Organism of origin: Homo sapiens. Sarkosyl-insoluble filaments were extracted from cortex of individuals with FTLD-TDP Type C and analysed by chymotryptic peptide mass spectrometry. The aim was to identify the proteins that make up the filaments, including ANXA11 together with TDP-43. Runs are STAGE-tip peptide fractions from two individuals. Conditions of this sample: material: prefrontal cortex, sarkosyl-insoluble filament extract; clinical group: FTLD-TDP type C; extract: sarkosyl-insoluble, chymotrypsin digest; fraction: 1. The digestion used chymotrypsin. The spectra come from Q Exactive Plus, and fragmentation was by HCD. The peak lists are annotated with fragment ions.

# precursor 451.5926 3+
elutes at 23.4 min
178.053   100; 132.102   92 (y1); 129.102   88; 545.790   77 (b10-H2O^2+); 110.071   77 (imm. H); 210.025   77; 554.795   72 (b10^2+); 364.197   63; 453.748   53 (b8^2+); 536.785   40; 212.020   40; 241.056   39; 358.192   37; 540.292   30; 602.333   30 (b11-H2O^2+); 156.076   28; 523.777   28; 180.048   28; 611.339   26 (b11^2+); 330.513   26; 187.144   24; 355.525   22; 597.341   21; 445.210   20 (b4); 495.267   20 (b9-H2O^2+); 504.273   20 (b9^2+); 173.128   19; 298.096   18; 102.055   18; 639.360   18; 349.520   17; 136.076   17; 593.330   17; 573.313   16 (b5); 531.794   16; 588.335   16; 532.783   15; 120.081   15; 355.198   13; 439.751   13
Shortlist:
  SRNSKPVHTTIL: near certain
Modifications: none; Chemical formula: C58H101N19O18; Mass error: -0.9 ppm; Share of listed intensity explained: 36%; Backbone bonds with an ion: 6 of 11; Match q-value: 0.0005